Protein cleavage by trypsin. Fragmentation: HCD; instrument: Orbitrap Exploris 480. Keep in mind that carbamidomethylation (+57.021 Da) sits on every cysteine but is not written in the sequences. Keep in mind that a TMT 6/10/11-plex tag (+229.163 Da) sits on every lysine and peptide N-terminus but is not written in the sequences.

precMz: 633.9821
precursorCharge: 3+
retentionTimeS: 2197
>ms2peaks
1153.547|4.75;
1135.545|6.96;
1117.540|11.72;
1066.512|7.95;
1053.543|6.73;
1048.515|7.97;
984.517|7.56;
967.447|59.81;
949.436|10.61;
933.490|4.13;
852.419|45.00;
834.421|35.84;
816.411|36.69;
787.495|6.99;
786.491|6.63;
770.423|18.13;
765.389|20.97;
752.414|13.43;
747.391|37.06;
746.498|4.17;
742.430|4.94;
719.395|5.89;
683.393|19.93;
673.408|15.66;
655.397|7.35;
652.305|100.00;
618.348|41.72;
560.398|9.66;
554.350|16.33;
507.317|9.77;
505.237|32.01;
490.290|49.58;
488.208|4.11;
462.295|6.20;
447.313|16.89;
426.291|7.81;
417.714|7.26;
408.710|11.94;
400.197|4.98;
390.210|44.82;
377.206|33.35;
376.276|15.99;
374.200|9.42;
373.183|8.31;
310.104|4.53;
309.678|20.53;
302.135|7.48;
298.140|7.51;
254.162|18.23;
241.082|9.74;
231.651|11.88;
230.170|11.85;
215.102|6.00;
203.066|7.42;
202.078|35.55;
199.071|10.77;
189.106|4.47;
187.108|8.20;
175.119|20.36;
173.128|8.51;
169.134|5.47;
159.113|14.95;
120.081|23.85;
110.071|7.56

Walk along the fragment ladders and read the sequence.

Precursor at m/z 633.9821 and 3+, hence neutral mass 1898.924 Da.

y series, read from the C-terminus, beginning at water plus a proton (19.018):
y1 175.119: +156.101 = R
y3 390.210: +215.091 = a gap, perhaps N + T, or Q + S
y4 505.237: +115.027 = D
y5 652.305: +147.068 = F
y6 765.389: +113.084 = L/I
y7 852.419: +87.030 = S
y8 967.447: +115.028 = D
y9 1066.512: +99.065 = V
y10 1153.547: +87.035 = S
The last y ion falls 746.38 short of MH+, which corresponds to a stretch of undetermined residues

From the N-terminus, the b series, with one proton (1.007) as its origin:
b1 377.206: +376.199 = M(+15.99) with the terminal +229.16
b2 490.290: +113.084 = L/I
b3 618.348: +128.058 = Q
b4 747.391: +129.043 = E
b5 834.421: +87.030 = S
b6 933.490: +99.069 = V
b7 1048.515: +115.025 = D
b8 1135.545: +87.030 = S

These steps get as far as M(+15.99)LQESVDSLFD(215.091 Da)R, leaving the gaps open. L = Leu or Ile.

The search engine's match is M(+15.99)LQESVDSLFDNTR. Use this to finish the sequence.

215.091 = NT (calculated 215.091)
Total: 1898.925 Da calculated, 1898.924 Da from the precursor.

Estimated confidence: high
Ions assigned: immonium F = 120.081; int(SV-CO) = 159.113; y1 = 175.119; int(SV) = 187.108; int(DS) = 203.066; int(VD) = 215.102; tag ion = 230.170; int(SVD) = 302.135; y3-NH3 = 373.183; b1 = 377.206; y3 = 390.210; b2-CH4SO = 426.291; a2 = 462.295; y4-NH3 = 488.208; b2 = 490.290; y4 = 505.237; b3-CH4SO = 554.350; b3 = 618.348; y5 = 652.305; b4-CH4SO = 683.393; a4 = 719.395; b4 = 747.391; y6 = 765.389; b5-CH4SO = 770.423; b5-H2O = 816.411; b5 = 834.421; y7 = 852.419; b6 = 933.490; y8-H2O = 949.436; y8 = 967.447; b7-CH4SO = 984.517; b7 = 1048.515; y9 = 1066.512; b8-H2O = 1117.540; b8 = 1135.545; y10 = 1153.547